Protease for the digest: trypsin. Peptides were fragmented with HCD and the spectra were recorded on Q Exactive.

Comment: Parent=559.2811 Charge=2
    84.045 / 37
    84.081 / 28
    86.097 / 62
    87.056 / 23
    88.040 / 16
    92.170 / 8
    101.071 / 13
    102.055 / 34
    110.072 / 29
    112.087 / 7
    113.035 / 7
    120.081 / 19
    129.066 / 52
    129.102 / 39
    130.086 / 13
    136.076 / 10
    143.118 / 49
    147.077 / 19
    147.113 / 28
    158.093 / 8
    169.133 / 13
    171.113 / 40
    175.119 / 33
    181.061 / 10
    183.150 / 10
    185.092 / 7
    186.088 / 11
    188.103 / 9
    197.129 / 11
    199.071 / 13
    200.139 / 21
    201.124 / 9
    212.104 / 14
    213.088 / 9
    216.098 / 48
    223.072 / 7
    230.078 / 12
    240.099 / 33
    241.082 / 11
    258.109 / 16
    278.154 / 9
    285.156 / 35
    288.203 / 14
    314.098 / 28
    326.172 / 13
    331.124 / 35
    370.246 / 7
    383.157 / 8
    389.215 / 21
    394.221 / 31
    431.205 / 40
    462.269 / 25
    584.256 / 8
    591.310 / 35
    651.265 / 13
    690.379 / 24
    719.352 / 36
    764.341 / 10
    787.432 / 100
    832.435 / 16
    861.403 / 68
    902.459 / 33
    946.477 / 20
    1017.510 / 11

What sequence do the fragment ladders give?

The neutral mass is 1116.548 Da for the 2+ precursor at m/z 559.2811.

The y ions, taken from the C-terminus, build up from water plus a proton (19.018):
y1 175.119: +156.101 = R
y2 288.203: +113.084 = L/I
y4 462.269: +174.066 = tentatively S + S
y5 591.310: +129.041 = E
y6 690.379: +99.069 = V
y7 787.432: +97.053 = P
y8 902.459: +115.027 = D
From the last y ion to the intact peptide (MH+): 215.10 = possibly N + T, or Q + S

b ladder, starting at 1.007 for a proton, read from the N-terminus:
b2 216.098: +215.091 = possibly N + T, or Q + S
b3 331.124: +115.026 = D

Combined: [215.091 Da]DPVE[174.066 Da]LR. These steps give only the mass of each gap. L is written for L/I.

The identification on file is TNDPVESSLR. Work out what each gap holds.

TN weighs 215.091, for the gap of 215.091.
SS weighs 174.064, for the gap of 174.066.
Calculated mass 1116.541 Da; observed 1116.548 Da.

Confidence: 0.99
Peak labels: {"y7": 787.432, "Imm-L/I": 86.097, "b2": 216.098, "Imm-E-18": 84.045, "b3": 331.124, "y5": 591.310, "Imm-E": 102.055, "y8": 902.459, "y1": 175.119, "y7(2+)": 394.221, "b3-17": 314.098, "y4": 462.269, "y6": 690.379, "Imm-N": 87.056, "Imm-D": 88.040, "y2": 288.203, "b2-17": 199.071, "internal PVE": 326.172, "a2": 188.103, "y1-17": 158.093, "Imm-R-17": 112.087}